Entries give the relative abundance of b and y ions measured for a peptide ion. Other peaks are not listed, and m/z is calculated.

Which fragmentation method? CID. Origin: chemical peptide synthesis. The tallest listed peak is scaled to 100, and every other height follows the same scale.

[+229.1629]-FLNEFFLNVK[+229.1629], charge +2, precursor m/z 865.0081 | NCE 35
m/z: 376.276; Int: 100 y1
m/z: 377.239; Int: 69 b1
m/z: 475.344; Int: 41 y2
m/z: 490.323; Int: 52 b2
m/z: 563.329; Int: 1 y7²⁺
m/z: 589.387; Int: 75 y3
m/z: 604.366; Int: 55 b3
m/z: 620.350; Int: 3 y8²⁺
m/z: 702.471; Int: 66 y4
m/z: 733.408; Int: 96 b4
m/z: 849.540; Int: 55 y5
m/z: 880.477; Int: 40 b5
m/z: 996.608; Int: 86 y6
m/z: 1027.545; Int: 53 b6
m/z: 1125.651; Int: 37 y7
m/z: 1140.629; Int: 46 b7
m/z: 1239.693; Int: 70 y8
m/z: 1254.672; Int: 56 b8
m/z: 1352.778; Int: 33 y9
m/z: 1353.740; Int: 87 b9

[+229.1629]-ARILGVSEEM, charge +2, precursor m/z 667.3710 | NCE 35
m/z: 279.101; Int: 3 y2
m/z: 301.207; Int: 2 b1
m/z: 370.753; Int: 4 b5²⁺
m/z: 408.144; Int: 1 y3
m/z: 420.287; Int: 6 b6²⁺
m/z: 457.308; Int: 3 b2
m/z: 463.803; Int: 8 b7²⁺
m/z: 495.176; Int: 6 y4
m/z: 517.271; Int: 1 y9²⁺
m/z: 528.324; Int: 43 b8²⁺
m/z: 570.393; Int: 4 b3
m/z: 592.845; Int: 100 b9²⁺
m/z: 594.244; Int: 9 y5
m/z: 651.265; Int: 4 y6
m/z: 683.477; Int: 4 b4
m/z: 740.498; Int: 3 b5
m/z: 764.349; Int: 1 y7
m/z: 839.566; Int: 12 b6
m/z: 926.598; Int: 5 b7
m/z: 1033.535; Int: 3 y9
m/z: 1055.641; Int: 10 b8
m/z: 1184.684; Int: 3 b9

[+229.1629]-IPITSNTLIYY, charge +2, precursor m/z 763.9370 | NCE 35
m/z: 343.254; Int: 19 b1
m/z: 345.145; Int: 49 y2
m/z: 458.229; Int: 9 y3
m/z: 553.391; Int: 11 b3
m/z: 571.313; Int: 2 y4
m/z: 654.439; Int: 6 b4
m/z: 741.471; Int: 11 b5
m/z: 855.514; Int: 2 b6
m/z: 956.561; Int: 6 b7
m/z: 974.483; Int: 4 y8
m/z: 1069.646; Int: 34 b8
m/z: 1182.729; Int: 100 b9
m/z: 1184.620; Int: 15 y10

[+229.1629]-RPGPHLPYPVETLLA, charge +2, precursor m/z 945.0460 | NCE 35
m/z: 386.271; Int: 8 b1
m/z: 540.346; Int: 3 b3
m/z: 546.313; Int: 3 y5
m/z: 574.332; Int: 7 b8²⁺
m/z: 622.859; Int: 3 b9²⁺
m/z: 672.393; Int: 10 b10²⁺
m/z: 675.377; Int: 2 y12²⁺
m/z: 736.914; Int: 37 b11²⁺
m/z: 742.435; Int: 3 y7
m/z: 774.457; Int: 5 b5
m/z: 787.438; Int: 30 b12²⁺
m/z: 843.980; Int: 100 b13²⁺
m/z: 887.541; Int: 25 b6
m/z: 900.522; Int: 80 b14²⁺
m/z: 905.498; Int: 2 y8
m/z: 984.594; Int: 1 b7
m/z: 1002.551; Int: 5 y9
m/z: 1115.635; Int: 3 y10
m/z: 1147.657; Int: 16 b8
m/z: 1343.779; Int: 2 b10
m/z: 1349.746; Int: 1 y12
m/z: 1472.821; Int: 2 b11
m/z: 1503.821; Int: 9 y14

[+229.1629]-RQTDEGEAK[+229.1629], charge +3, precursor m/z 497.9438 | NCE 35
m/z: 188.642; Int: 1 y1²⁺
m/z: 257.669; Int: 1 b2²⁺
m/z: 308.192; Int: 2 b3²⁺
m/z: 317.192; Int: 6 y4²⁺
m/z: 365.706; Int: 100 b4²⁺
m/z: 376.276; Int: 35 y1
m/z: 386.271; Int: 3 b1
m/z: 430.227; Int: 19 b5²⁺
m/z: 439.227; Int: 3 y6²⁺
m/z: 447.313; Int: 33 y2
m/z: 458.738; Int: 9 b6²⁺
m/z: 489.751; Int: 28 y7²⁺
m/z: 514.330; Int: 2 b2
m/z: 523.259; Int: 20 b7²⁺
m/z: 558.778; Int: 8 b8²⁺
m/z: 576.355; Int: 7 y3
m/z: 615.378; Int: 4 b3
m/z: 633.377; Int: 22 y4
m/z: 730.405; Int: 2 b4
m/z: 762.419; Int: 26 y5

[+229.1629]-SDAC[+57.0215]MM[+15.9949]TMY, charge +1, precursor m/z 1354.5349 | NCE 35
m/z: 432.229; Int: 26 b2
m/z: 503.266; Int: 10 b3
m/z: 663.297; Int: 34 b4
m/z: 794.337; Int: 35 b5
m/z: 852.276; Int: 1 y6
m/z: 923.313; Int: 2 y7
m/z: 941.373; Int: 20 b6
m/z: 1042.421; Int: 30 b7
m/z: 1173.461; Int: 100 b8

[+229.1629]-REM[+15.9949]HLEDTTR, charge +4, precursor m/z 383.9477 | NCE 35
m/z: 175.119; Int: 4 y1
m/z: 189.111; Int: 1 y3²⁺
m/z: 246.624; Int: 1 y4²⁺
m/z: 258.161; Int: 5 b2²⁺
m/z: 267.141; Int: 4 b4³⁺
m/z: 276.167; Int: 6 y2
m/z: 291.147; Int: 2 y7³⁺
m/z: 304.836; Int: 3 b5³⁺
m/z: 311.146; Int: 2 y5²⁺
m/z: 331.678; Int: 5 b3²⁺
m/z: 340.159; Int: 6 y8³⁺
m/z: 347.850; Int: 47 b6³⁺
m/z: 367.688; Int: 100 y6²⁺
m/z: 377.214; Int: 86 y3
m/z: 386.271; Int: 5 b1
m/z: 400.208; Int: 46 b4²⁺
m/z: 419.875; Int: 5 b8³⁺
m/z: 436.217; Int: 3 y7²⁺
m/z: 453.557; Int: 2 b9³⁺
m/z: 456.750; Int: 13 b5²⁺
m/z: 492.241; Int: 29 y4
m/z: 509.735; Int: 1 y8²⁺
m/z: 521.271; Int: 4 b6²⁺
m/z: 578.785; Int: 3 b7²⁺
m/z: 621.284; Int: 6 y5

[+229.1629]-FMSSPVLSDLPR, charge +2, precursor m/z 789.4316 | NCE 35
m/z: 272.172; Int: 5 y2
m/z: 350.703; Int: 1 y6²⁺
m/z: 377.239; Int: 19 b1
m/z: 385.256; Int: 68 y3
m/z: 500.283; Int: 2 y4
m/z: 508.279; Int: 16 b2
m/z: 535.796; Int: 1 y10²⁺
m/z: 587.315; Int: 7 y5
m/z: 595.311; Int: 13 b3
m/z: 601.316; Int: 2 y11²⁺
m/z: 682.343; Int: 28 b4
m/z: 700.399; Int: 7 y6
m/z: 799.467; Int: 3 y7
m/z: 878.464; Int: 17 b6
m/z: 896.520; Int: 28 y8
m/z: 983.552; Int: 13 y9
m/z: 991.548; Int: 15 b7
m/z: 1070.584; Int: 24 y10
m/z: 1078.580; Int: 3 b8
m/z: 1193.607; Int: 100 b9
m/z: 1201.625; Int: 27 y11
m/z: 1306.691; Int: 16 b10
m/z: 1403.744; Int: 3 b11

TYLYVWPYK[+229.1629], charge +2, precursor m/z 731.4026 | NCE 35
m/z: 265.118; Int: 3 b2
m/z: 376.276; Int: 38 y1
m/z: 378.202; Int: 8 b3
m/z: 411.739; Int: 4 y4²⁺
m/z: 461.273; Int: 4 y5²⁺
m/z: 539.339; Int: 9 y2
m/z: 541.266; Int: 8 b4
m/z: 542.805; Int: 9 y6²⁺
m/z: 599.347; Int: 8 y7²⁺
m/z: 636.392; Int: 100 y3
m/z: 640.334; Int: 29 b5
m/z: 680.879; Int: 13 y8²⁺
m/z: 822.471; Int: 62 y4
m/z: 826.413; Int: 47 b6
m/z: 921.540; Int: 13 y5
m/z: 923.466; Int: 10 b7
m/z: 1084.603; Int: 4 y6
m/z: 1086.530; Int: 20 b8

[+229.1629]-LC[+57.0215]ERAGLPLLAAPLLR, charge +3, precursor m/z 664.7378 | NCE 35
m/z: 249.674; Int: 1 y4²⁺
m/z: 288.203; Int: 1 y2
m/z: 343.254; Int: 10 b1
m/z: 377.253; Int: 1 y7²⁺
m/z: 394.718; Int: 45 b4²⁺
m/z: 430.237; Int: 4 b5²⁺
m/z: 458.747; Int: 15 b6²⁺
m/z: 482.321; Int: 13 y9²⁺
m/z: 498.340; Int: 34 y4
m/z: 503.285; Int: 6 b2
m/z: 515.289; Int: 34 b7²⁺
m/z: 563.816; Int: 21 b8²⁺
m/z: 569.377; Int: 26 y5
m/z: 602.892; Int: 2 y12²⁺
m/z: 620.358; Int: 61 b9²⁺
m/z: 632.328; Int: 19 b3
m/z: 640.414; Int: 58 y6
m/z: 676.900; Int: 62 b10²⁺
m/z: 680.943; Int: 20 y13²⁺
m/z: 712.418; Int: 100 b11²⁺
m/z: 745.464; Int: 6 y14²⁺
m/z: 747.937; Int: 99 b12²⁺
m/z: 753.498; Int: 51 y7
m/z: 788.429; Int: 2 b4
m/z: 796.463; Int: 23 b13²⁺
m/z: 825.480; Int: 35 y15²⁺
m/z: 853.005; Int: 51 b14²⁺
m/z: 866.582; Int: 12 y8
m/z: 909.547; Int: 35 b15²⁺
m/z: 916.487; Int: 3 b6
m/z: 963.635; Int: 53 y9
m/z: 1029.571; Int: 15 b7
m/z: 1076.719; Int: 3 y10
m/z: 1133.740; Int: 5 y11
m/z: 1204.778; Int: 9 y12
m/z: 1239.708; Int: 3 b9
m/z: 1352.792; Int: 1 b10
m/z: 1423.829; Int: 2 b11
m/z: 1494.866; Int: 5 b12

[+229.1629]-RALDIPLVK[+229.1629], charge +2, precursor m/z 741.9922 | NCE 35
m/z: 376.276; Int: 12 y1
m/z: 386.271; Int: 4 b1
m/z: 475.344; Int: 5 y2
m/z: 504.824; Int: 1 b7²⁺
m/z: 554.358; Int: 2 b8²⁺
m/z: 570.393; Int: 3 b3
m/z: 588.428; Int: 4 y3
m/z: 685.481; Int: 100 y4
m/z: 798.503; Int: 82 b5
m/z: 895.556; Int: 2 b6
m/z: 913.592; Int: 3 y6
m/z: 1008.640; Int: 3 b7
m/z: 1026.676; Int: 1 y7
m/z: 1097.713; Int: 6 y8
m/z: 1107.709; Int: 10 b8

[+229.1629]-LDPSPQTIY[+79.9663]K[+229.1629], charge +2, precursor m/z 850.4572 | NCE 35
m/z: 343.254; Int: 7 b1
m/z: 376.276; Int: 3 y1
m/z: 458.281; Int: 100 b2
m/z: 619.305; Int: 10 y2
m/z: 621.820; Int: 1 y8²⁺
m/z: 642.366; Int: 11 b4
m/z: 732.389; Int: 3 y3
m/z: 739.419; Int: 2 b5
m/z: 833.437; Int: 6 y4
m/z: 867.477; Int: 3 b6
m/z: 968.525; Int: 2 b7
m/z: 1058.548; Int: 18 y6
m/z: 1081.609; Int: 5 b8
m/z: 1145.581; Int: 4 y7
m/z: 1242.633; Int: 88 y8
m/z: 1324.639; Int: 2 b9
m/z: 1357.660; Int: 3 y9

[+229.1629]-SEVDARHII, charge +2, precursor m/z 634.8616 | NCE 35
m/z: 317.202; Int: 2 b1
m/z: 382.245; Int: 4 y3
m/z: 444.243; Int: 5 b6²⁺
m/z: 446.245; Int: 6 b2
m/z: 512.772; Int: 8 b7²⁺
m/z: 538.346; Int: 2 y4
m/z: 545.313; Int: 4 b3
m/z: 569.314; Int: 23 b8²⁺
m/z: 609.383; Int: 92 y5
m/z: 660.340; Int: 100 b4
m/z: 724.410; Int: 2 y6
m/z: 731.377; Int: 2 b5
m/z: 823.478; Int: 4 y7
m/z: 887.478; Int: 6 b6
m/z: 952.521; Int: 2 y8